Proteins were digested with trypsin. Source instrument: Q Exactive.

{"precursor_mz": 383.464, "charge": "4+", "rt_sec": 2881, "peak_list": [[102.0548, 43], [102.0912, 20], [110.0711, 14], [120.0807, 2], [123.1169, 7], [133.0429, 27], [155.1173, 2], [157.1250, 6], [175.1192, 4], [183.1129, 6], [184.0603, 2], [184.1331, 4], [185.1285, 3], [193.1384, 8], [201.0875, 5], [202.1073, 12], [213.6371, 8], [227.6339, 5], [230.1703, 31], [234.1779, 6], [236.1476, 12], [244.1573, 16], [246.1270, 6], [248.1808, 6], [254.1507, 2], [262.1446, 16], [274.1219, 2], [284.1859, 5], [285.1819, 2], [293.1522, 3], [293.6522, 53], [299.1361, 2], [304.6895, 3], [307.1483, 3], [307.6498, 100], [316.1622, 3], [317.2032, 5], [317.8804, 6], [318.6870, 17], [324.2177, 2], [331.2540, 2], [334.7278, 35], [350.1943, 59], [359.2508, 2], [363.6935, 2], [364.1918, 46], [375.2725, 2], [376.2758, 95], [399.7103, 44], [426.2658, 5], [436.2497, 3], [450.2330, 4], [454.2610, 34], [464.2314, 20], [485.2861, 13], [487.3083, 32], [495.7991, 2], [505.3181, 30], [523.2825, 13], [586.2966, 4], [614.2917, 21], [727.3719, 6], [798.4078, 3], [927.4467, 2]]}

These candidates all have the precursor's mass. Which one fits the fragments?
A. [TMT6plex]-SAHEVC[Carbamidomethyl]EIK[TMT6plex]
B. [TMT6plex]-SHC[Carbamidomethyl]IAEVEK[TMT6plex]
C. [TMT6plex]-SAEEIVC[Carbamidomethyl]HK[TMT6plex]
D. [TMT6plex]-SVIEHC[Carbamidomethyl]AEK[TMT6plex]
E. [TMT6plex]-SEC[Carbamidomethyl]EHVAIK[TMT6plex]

B; [TMT6plex]-SHC[Carbamidomethyl]IAEVEK[TMT6plex]. Totals of matched b and y ions: 2 for A, 13 for B, 2 for C, 3 for D and 2 for E.

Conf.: 99%
Fragment assignments: immonium E = 102.0548, immonium H = 110.0711, immonium C(cam) = 133.0429, internal-IA = 185.1285, internal-AE = 201.0875, b2(2+) = 227.6339, tag ion = 230.1703, y2-H2O(2+) = 244.1573, internal-C[Carbamidomethyl]I-CO = 246.1270, internal-C[Carbamidomethyl]I = 274.1219, b3(2+) = 307.6498, b1 = 317.2032, y1-NH3 = 359.2508, b4(2+) = 364.1918, y1 = 376.2758, b5(2+) = 399.7103, a2 = 426.2658, b2-H2O = 436.2497, b2 = 454.2610, b6(2+) = 464.2314, y2-H2O = 487.3083, y2 = 505.3181, a3 = 586.2966, b3 = 614.2917, b4 = 727.3719, b5 = 798.4078, b6 = 927.4467